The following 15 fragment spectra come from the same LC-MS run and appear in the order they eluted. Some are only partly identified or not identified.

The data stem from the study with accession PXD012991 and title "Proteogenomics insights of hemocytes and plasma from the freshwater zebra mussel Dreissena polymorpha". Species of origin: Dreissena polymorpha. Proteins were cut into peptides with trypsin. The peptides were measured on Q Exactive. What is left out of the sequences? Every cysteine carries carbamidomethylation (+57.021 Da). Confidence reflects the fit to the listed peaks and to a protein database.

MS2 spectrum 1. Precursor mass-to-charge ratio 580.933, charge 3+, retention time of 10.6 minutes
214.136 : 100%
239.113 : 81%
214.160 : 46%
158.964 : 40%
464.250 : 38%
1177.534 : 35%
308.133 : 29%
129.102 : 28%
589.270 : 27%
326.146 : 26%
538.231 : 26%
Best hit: THSTHPDEEDKGPYK [fairly high]
Mods: none
Fragment matches:
- 129.10: y1-H2O
- 239.11: b2
- 308.13: b3-H2O
- 326.15: b3
- 464.25: y4
- 589.27: y10^2+
- 1177.53: y10

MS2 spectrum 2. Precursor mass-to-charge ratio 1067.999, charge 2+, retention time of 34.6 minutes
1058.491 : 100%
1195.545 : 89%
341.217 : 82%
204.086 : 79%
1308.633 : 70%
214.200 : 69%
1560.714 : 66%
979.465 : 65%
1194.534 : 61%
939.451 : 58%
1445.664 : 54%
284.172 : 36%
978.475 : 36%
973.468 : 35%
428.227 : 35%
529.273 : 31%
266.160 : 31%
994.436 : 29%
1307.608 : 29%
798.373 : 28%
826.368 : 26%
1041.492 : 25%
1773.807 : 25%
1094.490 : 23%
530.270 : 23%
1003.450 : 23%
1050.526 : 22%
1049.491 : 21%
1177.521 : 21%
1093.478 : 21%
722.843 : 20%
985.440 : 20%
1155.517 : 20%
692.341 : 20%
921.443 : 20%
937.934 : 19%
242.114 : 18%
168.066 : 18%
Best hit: unidentified

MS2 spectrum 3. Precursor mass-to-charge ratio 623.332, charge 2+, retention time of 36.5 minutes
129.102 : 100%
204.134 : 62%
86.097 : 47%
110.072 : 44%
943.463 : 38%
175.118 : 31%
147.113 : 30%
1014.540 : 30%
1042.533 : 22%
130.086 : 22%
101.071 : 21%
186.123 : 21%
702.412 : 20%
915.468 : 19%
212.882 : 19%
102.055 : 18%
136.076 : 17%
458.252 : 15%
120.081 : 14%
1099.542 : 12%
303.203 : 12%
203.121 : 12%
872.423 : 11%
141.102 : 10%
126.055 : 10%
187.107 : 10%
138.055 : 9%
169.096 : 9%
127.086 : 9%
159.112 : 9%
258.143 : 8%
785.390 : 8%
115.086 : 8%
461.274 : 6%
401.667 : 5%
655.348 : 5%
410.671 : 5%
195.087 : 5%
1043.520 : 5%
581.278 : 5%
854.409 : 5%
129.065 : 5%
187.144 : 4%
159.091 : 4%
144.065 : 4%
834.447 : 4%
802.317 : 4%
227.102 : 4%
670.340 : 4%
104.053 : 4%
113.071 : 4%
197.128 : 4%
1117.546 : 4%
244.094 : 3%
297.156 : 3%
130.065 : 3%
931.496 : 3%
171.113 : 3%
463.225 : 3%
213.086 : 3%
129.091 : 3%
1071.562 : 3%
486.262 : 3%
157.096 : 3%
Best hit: IREAWESAVGK [medium]
Fragment matches:
- 86.10: imm. L/I
- 102.06: imm. E
- 129.10: y1-H2O
- 130.09: y1-NH3
- 147.11: y1
- 159.09: imm. W
- 186.12: y2-H2O
- 187.11: y2-NH3
- 204.13: y2
- 258.14: int(SAV)
- 303.20: y3
- 461.27: y5
- 463.23: b8-H2O^2+
- 785.39: b6
- 854.41: b7-H2O
- 872.42: b7
- 915.47: a8
- 943.46: b8
- 1014.54: a9
- 1042.53: b9
- 1071.56: a10
- 1099.54: b10

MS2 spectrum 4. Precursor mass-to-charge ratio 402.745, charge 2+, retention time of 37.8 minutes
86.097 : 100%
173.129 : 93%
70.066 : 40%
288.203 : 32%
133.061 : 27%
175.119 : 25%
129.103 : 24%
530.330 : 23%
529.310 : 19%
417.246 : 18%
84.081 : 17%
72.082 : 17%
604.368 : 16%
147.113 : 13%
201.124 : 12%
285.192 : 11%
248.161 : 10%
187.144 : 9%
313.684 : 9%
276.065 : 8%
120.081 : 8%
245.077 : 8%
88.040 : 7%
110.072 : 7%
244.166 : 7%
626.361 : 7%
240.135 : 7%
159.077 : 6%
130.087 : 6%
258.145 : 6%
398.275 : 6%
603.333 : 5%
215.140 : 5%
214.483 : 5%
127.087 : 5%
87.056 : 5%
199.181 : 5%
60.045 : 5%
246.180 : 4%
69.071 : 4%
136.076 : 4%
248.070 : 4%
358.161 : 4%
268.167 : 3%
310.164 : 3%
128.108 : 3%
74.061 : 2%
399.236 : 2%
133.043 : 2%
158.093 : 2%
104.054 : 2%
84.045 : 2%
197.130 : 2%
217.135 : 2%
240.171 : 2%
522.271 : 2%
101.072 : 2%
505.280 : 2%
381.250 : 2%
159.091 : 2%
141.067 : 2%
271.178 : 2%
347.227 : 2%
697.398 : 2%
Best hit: SLGSLVTK [low]
Fragment matches:
- 60.05: a1
- 72.08: imm. V
- 74.06: imm. T
- 84.08: imm. K-NH3
- 86.10: imm. L/I
- 129.10: y1-H2O
- 130.09: y1-NH3
- 147.11: y1
- 173.13: a2
- 201.12: b2
- 240.14: b3-H2O
- 248.16: y2
- 258.15: b3
- 347.23: y3
- 604.37: y6

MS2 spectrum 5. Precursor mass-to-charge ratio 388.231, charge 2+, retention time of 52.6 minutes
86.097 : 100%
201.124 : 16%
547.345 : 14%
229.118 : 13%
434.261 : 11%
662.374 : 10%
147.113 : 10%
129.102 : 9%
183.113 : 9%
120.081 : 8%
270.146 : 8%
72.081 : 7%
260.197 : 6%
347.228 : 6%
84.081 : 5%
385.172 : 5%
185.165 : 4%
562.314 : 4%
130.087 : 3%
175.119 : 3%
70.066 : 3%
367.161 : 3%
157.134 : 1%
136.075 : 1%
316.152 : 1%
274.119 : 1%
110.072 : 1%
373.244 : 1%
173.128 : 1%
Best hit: LDLSSLK [fairly high]
Mods: none
Fragment matches:
- 84.08: imm. K-NH3
- 86.10: imm. L/I
- 129.10: y1-H2O
- 130.09: y1-NH3
- 147.11: y1
- 201.12: a2
- 229.12: b2
- 260.20: y2
- 316.15: int(DLS)
- 347.23: y3
- 434.26: y4
- 547.35: y5
- 662.37: y6

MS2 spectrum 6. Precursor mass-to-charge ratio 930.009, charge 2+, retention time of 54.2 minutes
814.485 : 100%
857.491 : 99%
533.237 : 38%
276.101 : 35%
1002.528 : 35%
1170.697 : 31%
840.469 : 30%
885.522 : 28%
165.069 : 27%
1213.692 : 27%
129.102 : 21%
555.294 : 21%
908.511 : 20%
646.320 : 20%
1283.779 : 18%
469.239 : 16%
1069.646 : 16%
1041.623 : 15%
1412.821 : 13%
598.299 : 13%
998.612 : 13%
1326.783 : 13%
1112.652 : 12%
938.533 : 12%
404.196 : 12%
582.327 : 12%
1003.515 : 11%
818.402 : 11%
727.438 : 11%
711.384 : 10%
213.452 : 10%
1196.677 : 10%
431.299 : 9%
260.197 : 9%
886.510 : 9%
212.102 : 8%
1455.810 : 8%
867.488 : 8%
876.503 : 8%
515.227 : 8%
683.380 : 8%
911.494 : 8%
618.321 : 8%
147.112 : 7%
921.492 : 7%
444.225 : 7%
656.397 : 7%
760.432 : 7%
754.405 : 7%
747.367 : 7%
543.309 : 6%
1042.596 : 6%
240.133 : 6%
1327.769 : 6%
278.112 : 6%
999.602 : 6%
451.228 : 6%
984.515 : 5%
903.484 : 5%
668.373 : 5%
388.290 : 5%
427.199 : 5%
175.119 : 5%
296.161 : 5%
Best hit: unknown

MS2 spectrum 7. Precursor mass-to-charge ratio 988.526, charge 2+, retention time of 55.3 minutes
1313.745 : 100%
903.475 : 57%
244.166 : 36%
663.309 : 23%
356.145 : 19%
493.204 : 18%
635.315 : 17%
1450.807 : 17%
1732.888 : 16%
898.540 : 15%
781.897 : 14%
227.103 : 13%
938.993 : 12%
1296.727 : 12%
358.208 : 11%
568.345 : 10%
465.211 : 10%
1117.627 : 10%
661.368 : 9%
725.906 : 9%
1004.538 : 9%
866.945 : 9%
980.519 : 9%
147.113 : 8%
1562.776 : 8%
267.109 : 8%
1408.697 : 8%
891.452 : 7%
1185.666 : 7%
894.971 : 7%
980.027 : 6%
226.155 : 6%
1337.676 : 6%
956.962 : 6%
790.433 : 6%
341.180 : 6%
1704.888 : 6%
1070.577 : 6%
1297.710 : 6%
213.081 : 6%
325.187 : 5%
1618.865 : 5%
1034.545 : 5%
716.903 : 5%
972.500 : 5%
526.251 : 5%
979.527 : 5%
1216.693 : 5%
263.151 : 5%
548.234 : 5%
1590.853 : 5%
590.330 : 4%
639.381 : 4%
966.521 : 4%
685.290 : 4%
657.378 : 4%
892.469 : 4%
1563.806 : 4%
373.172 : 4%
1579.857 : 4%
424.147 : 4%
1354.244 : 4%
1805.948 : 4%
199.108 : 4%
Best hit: LGTQCLSVQNRSLMQIK [very low]
Fragment matches:
- 147.11: y1
- 244.17: a3
- 894.97: y15-NH3^2+
- 903.48: y15^2+
- 979.53: prec-H2O^2+
- 980.03: prec-NH3^2+
- 1117.63: y9
- 1216.69: y10
- 1704.89: y14
- 1805.95: y15

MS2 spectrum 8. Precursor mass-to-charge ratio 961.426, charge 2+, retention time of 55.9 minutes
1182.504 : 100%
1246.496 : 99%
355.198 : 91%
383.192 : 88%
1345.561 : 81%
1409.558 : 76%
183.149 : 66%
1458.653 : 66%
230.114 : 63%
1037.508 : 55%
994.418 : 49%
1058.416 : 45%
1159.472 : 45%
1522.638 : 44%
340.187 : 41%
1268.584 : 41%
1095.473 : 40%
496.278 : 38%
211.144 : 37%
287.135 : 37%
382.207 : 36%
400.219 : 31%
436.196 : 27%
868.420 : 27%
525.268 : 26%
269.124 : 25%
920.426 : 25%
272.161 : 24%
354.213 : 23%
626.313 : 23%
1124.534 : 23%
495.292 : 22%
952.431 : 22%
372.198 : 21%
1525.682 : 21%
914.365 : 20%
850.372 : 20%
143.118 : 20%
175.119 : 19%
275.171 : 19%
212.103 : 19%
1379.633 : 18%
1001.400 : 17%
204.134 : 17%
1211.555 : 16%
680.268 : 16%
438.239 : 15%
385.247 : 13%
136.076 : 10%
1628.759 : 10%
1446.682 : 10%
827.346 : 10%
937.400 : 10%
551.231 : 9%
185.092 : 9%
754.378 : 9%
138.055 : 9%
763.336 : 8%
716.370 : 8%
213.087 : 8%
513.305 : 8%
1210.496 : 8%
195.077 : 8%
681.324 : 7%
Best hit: not identified

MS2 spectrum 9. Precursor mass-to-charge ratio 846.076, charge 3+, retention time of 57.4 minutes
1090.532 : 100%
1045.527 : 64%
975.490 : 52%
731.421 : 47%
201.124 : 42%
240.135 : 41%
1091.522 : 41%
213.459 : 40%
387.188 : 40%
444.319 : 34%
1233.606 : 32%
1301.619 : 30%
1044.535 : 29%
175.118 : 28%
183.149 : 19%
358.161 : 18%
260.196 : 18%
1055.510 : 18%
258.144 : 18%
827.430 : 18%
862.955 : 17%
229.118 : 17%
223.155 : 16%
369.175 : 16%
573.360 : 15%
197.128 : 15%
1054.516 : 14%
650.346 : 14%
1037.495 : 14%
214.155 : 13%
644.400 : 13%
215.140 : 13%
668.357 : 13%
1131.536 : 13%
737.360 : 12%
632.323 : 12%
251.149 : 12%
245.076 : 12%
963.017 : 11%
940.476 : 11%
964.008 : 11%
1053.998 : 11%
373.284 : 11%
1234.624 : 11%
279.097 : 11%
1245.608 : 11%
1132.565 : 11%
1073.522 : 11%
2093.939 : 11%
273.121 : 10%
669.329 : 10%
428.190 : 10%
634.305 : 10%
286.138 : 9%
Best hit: none found

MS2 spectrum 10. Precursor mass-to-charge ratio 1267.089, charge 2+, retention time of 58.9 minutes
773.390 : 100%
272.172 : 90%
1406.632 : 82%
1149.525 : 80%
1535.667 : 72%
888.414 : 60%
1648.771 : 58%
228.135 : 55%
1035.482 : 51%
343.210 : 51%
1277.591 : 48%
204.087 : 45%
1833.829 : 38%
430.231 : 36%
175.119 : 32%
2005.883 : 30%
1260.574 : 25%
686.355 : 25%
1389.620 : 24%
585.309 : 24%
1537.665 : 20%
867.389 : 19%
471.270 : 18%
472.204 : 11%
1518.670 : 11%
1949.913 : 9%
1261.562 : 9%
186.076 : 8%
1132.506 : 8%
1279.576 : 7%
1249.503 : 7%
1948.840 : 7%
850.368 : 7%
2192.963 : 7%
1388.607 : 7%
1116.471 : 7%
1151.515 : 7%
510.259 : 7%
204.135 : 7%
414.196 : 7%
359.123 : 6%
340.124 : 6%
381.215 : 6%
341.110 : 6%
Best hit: no reliable match

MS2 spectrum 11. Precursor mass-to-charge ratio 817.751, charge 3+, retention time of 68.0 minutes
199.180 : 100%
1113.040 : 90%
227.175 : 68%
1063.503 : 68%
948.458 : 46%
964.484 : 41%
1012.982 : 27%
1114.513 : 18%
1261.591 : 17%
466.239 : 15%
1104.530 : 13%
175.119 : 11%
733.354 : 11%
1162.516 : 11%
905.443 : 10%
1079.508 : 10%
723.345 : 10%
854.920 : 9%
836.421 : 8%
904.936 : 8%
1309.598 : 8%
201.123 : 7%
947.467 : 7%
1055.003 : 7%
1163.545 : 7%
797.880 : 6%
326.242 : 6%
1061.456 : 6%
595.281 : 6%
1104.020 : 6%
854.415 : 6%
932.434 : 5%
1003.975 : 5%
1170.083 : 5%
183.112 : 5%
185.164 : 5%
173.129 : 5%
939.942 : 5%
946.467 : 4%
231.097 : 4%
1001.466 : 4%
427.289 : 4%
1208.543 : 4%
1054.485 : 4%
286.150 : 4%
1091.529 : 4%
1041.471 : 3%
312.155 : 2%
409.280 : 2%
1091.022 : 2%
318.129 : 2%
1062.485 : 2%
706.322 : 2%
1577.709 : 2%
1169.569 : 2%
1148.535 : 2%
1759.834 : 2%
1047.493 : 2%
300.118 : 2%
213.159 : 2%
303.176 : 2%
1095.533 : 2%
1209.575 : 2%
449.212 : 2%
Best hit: not identified

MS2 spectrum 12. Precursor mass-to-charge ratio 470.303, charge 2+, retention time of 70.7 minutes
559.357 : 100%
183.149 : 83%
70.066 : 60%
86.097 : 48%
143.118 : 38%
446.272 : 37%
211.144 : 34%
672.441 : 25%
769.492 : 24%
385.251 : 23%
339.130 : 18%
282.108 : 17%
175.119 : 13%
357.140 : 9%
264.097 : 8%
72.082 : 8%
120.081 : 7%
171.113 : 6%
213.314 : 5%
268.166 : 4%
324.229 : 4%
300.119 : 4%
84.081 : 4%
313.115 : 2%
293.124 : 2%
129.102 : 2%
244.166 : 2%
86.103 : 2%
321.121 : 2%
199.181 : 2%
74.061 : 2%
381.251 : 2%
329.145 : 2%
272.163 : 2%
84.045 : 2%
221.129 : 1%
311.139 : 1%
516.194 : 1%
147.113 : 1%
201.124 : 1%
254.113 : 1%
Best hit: GLPILGTLR [medium]
Fragment matches:
- 70.07: imm. P
- 74.06: imm. T
- 86.10: imm. L/I
- 143.12: a2
- 171.11: b2
- 175.12: y1
- 183.15: int(LP-CO)
- 211.14: int(LP)
- 268.17: b3
- 272.16: int(LGT)
- 324.23: int(LPI)
- 381.25: b4
- 385.25: y7^2+
- 446.27: y4
- 559.36: y5
- 672.44: y6
- 769.49: y7

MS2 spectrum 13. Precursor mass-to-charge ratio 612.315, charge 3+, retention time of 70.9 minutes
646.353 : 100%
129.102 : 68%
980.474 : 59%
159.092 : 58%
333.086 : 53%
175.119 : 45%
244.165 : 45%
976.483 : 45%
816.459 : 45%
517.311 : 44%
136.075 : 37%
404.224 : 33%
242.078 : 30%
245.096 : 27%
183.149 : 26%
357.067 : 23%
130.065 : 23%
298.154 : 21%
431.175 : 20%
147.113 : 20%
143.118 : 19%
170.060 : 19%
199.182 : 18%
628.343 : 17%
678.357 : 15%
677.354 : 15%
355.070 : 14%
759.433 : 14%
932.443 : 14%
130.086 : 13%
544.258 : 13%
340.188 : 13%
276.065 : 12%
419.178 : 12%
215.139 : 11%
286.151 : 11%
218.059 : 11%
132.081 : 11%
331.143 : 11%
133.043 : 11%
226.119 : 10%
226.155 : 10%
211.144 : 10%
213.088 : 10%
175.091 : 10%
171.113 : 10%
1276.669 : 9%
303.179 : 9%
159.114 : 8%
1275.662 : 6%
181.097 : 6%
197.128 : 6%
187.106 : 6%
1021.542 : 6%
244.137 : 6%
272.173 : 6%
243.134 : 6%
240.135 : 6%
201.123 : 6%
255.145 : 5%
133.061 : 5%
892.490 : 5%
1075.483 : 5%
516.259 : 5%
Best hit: unassigned

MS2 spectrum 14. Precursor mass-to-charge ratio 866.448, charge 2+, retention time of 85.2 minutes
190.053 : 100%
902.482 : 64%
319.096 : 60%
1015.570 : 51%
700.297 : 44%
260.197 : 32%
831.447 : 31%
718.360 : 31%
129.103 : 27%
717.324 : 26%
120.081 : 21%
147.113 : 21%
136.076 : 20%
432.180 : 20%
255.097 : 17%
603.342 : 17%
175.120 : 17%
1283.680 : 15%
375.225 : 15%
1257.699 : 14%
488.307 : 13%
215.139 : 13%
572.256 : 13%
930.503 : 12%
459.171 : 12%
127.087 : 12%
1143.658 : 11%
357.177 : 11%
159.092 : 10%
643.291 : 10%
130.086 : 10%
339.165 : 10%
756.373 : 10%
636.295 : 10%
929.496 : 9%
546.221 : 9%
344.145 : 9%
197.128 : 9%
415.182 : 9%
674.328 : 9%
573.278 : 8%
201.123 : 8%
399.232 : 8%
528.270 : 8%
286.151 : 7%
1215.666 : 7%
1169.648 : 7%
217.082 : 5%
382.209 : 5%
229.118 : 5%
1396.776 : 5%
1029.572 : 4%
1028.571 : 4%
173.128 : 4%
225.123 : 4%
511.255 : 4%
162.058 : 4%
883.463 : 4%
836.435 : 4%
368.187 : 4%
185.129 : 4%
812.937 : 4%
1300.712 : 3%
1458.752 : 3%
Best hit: none found

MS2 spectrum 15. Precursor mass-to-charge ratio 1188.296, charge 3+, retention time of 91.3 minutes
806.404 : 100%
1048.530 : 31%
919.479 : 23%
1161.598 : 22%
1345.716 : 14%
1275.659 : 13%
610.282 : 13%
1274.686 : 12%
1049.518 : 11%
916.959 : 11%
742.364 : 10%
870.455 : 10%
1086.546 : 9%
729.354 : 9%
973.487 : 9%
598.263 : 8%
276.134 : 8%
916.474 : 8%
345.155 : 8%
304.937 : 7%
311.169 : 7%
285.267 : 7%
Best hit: DLRDELKSEISGNFLNLCLALLEIPVNYDAK [fairly high]
Mods: only the fixed ones
Fragment matches:
- 311.17: int(PVN)
- 345.16: int(CLA)
- 610.28: y5
- 729.35: b13^2+
- 742.36: b6
- 806.40: y7
- 870.46: b7
- 916.47: b16^2+
- 919.48: y8
- 1048.53: y9
- 1086.55: b9
- 1161.60: y10
- 1274.69: y11
- 1345.72: y12